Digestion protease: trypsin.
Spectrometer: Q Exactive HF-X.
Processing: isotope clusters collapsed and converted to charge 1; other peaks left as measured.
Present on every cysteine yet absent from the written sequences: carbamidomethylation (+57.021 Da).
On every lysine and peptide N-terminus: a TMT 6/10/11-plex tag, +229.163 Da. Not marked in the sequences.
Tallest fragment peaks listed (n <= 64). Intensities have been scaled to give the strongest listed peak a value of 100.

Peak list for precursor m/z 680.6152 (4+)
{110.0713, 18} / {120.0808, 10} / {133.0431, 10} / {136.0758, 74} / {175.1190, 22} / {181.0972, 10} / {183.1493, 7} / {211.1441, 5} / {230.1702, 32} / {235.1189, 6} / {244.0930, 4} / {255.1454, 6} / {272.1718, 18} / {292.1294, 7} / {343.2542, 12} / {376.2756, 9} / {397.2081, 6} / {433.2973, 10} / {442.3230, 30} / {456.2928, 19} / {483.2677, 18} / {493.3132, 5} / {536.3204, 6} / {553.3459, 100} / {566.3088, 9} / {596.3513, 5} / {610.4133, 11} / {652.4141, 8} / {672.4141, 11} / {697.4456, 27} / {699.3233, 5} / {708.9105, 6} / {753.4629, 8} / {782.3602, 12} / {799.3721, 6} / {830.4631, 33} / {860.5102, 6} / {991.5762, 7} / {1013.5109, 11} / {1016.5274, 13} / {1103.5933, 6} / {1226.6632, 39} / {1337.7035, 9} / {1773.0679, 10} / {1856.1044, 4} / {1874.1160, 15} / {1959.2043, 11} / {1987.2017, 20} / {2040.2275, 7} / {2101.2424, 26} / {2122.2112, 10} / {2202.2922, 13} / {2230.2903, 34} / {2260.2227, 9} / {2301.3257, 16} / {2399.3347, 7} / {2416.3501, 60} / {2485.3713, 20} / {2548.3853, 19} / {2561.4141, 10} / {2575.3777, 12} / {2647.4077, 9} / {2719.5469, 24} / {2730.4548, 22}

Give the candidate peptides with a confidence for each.
LVPASYADGVYQPLGEPHLPNPR - 99%

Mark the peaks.
  136.08 imm. Y
  1226.66 y11
  830.46 y7
  230.17 cleaved tag
  442.32 b2
  697.45 b5
  175.12 y1
  272.17 y2
  483.27 y4
  110.07 imm. H
  1016.53 y9
  343.25 b1
  610.41 b4
  1337.70 y12-NH3
  397.21 internal-PLGE
  255.15 y2-NH3
  860.51 b6
  1103.59 b9
  596.35 y5
  244.09 internal-ADG

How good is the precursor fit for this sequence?
Since the calculated m/z is 680.6156, the error works out to -0.6 ppm.

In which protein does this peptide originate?
Dual oxidase 1 (DUOX1, Q9NRD9), residues 54 to 76.